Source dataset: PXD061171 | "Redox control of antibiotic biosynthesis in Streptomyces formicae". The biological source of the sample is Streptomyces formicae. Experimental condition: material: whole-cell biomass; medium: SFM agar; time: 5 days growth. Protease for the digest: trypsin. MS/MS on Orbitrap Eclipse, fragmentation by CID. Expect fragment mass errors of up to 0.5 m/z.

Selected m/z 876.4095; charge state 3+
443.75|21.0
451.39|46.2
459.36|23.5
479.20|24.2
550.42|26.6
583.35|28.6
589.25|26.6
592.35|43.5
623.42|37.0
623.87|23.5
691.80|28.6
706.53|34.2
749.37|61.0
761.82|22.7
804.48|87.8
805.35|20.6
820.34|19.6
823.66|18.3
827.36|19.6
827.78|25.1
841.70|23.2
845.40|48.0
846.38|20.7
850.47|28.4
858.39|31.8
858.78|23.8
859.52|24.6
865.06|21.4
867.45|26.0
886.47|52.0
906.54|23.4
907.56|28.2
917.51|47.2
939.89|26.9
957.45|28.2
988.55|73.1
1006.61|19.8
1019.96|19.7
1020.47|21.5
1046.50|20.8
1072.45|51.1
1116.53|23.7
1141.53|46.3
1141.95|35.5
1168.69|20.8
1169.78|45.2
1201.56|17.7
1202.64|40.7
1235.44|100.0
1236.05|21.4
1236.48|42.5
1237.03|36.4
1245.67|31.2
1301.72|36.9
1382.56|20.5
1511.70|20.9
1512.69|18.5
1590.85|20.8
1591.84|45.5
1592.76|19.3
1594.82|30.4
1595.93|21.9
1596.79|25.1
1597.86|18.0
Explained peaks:
| m/z | ion |
|---|---|
| 589.25 | y5 |
| 749.37 | y6 |
| 886.47 | y7 |
| 443.75 | y7 2+ |
| 957.45 | y8 |
| 479.20 | y8 2+ |
| 1072.45 | y9 |
| 1235.44 | y10 |
| 1382.56 | y11 |
| 691.80 | y11 2+ |
| 1511.70 | y12 |
| 820.34 | y13 2+ |
| 592.35 | b2 |
| 804.48 | b4 |
| 917.51 | b5 |
| 988.55 | b6 |
| 1116.53 | b7 |
| 1245.67 | b8 |
| 939.89 | b13 2+ |
| 1019.96 | b14 2+ |
| 1141.53 | b16 2+ |
| 805.35 | b4 isotope |
| 1512.69 | y12 isotope |
Shortlist:
#1 (+304.21)-WTPDLAQEFYDAHC(+57.02)SRPTE (prob. 0.99)
Mods: a TMTpro tag on the N-terminus and carbamidomethylation on C14
Molecular formula: C110[13C]7H168N28[15N]2O37S
Monoisotopic mass: 2626.2083 Da
Precursor error: -0.6 ppm
From protein: Uncharacterized protein (KY5_0425, A0A291Q1P0)
Organism: Streptomyces formicae